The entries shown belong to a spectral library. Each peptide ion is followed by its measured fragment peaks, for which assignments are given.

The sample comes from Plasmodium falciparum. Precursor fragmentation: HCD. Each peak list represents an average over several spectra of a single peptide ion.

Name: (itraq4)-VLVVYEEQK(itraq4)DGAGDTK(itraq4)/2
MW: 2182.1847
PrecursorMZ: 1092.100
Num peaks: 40
145.10 7
145.11 20 whole tag
216.18 6 a1
244.18 17 b1
291.21 15 y1
357.26 49 b2
392.26 83 y2
428.33 19 a3
456.33 100 b3
527.40 5 a4
555.40 53 b4
564.31 11 y4
688.33 4
692.37 54 y6
718.46 11 b5
807.39 18 y7
814.90 6 y12²⁺
847.50 12 b6
864.44 5 y13²⁺
913.97 5 y14²⁺
937.43 6
970.51 5 y15²⁺
976.54 8 b7
1036.50 5
1079.59 15 y8
1083.09 10 parent-H2O²⁺
1190.62 7 y9-NH3
1207.65 9 y9
1237.54 8
1336.70 10 y10
1376.80 5 b9
1377.81 5 b9+i
1465.73 11 y11
1491.83 16 b10
1619.87 4 b12
1628.79 20 y12
1727.86 12 y13
1791.92 7 b14
1792.93 9 b14+i
1826.94 5 y14
Confidence in the match: 99%

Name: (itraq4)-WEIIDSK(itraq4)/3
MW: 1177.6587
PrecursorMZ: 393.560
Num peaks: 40
102.06 3 immonium E
110.07 10
129.10 7
130.05 3
130.07 4
136.08 20
143.12 9
145.11 43 whole tag
157.13 3
175.07 5
175.12 6
193.62 4
201.12 3 int(ID-CO)
216.62 3
228.18 5
229.12 3 int(ID)
246.19 4
258.20 3
265.70 3
291.22 70 y1
301.20 3
301.24 5
303.20 4 a1
315.24 7
331.19 28 b1
348.24 5
360.24 6 y2-H2O
376.25 4
378.25 100 y2
388.23 3
404.30 8
432.24 15 a2
458.23 4
459.25 3
460.23 83 b2
475.27 16 y3-H2O
477.26 3
493.28 39 y3
545.33 8 a3
573.32 25 b3
Confidence in the match: 99%

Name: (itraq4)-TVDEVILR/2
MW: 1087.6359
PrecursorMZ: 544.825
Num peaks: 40
145.11 31 whole tag
163.12 7
175.12 11 y1
218.16 7 a1
228.18 7
246.16 7 b1
246.19 7
291.22 100
301.20 9
348.24 35
362.25 10
388.27 44
390.28 22
402.25 11
404.30 18
420.26 7
421.22 20
449.28 24
460.25 44 b3
461.32 11
462.25 22
479.34 24
500.36 14 y4
501.35 10 y4+i
506.31 12
522.81 8
533.29 52
534.30 26
535.82 9 parent-H2O²⁺
550.33 17
566.83 17
589.29 19 b4
629.40 35 y5
676.33 16
688.36 17 b5
744.43 17 y6
745.43 21
801.45 7 b6
843.49 22 y7
944.54 45
Confidence in the match: 99%

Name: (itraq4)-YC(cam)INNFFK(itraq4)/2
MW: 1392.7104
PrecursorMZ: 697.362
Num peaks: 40
110.07 6
136.08 19 immonium Y
145.11 26 whole tag
183.11 14
246.19 7
270.14 6
291.21 100 y1
308.17 6 b1
362.25 6
373.22 12
388.27 11
402.25 6
404.30 26
419.27 15
438.28 57 y2
440.21 9 a2
468.20 19 b2
490.28 6
490.31 22
553.29 6 a3
571.36 6
581.29 12 b3
585.35 30 y3
600.42 13
603.39 13
642.31 10
660.32 9
688.85 13 parent-NH3²⁺
695.33 18 b4
699.40 15 y4
773.40 12
789.39 6
796.41 8 y5-NH3
803.51 6
809.37 12 b5
813.44 23 y5
890.54 6
910.42 24
926.52 10 y6
1086.55 7 y7
Confidence in the match: 99%

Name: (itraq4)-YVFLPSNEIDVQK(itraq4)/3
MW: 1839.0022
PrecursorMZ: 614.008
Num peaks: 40
102.06 12 immonium E
110.07 18
129.10 13
136.08 33 immonium Y
141.10 12
145.11 34 whole tag
159.09 23
169.10 14
175.12 12
185.09 9 int(PS)
187.11 11
213.09 11
226.08 10 int(NE-H2O)
228.18 9
230.11 58
244.09 15 int(NE)
281.13 13 int(PSN-H2O)
291.22 100 y1
299.14 13 int(PSN)
308.17 26 b1
331.20 24
401.27 20 y2-H2O
402.25 48 y2-NH3
407.24 38 b2
419.28 32 y2
428.18 17 int(PSNE)
430.24 11
486.79 22
518.35 36 y3
526.32 21 a3
554.31 99 b3
593.31 21
626.37 11
633.37 56 y4
639.40 12 a4
664.35 10
667.40 55 b4
723.35 9
746.46 14 y5
879.44 11
Confidence in the match: 99%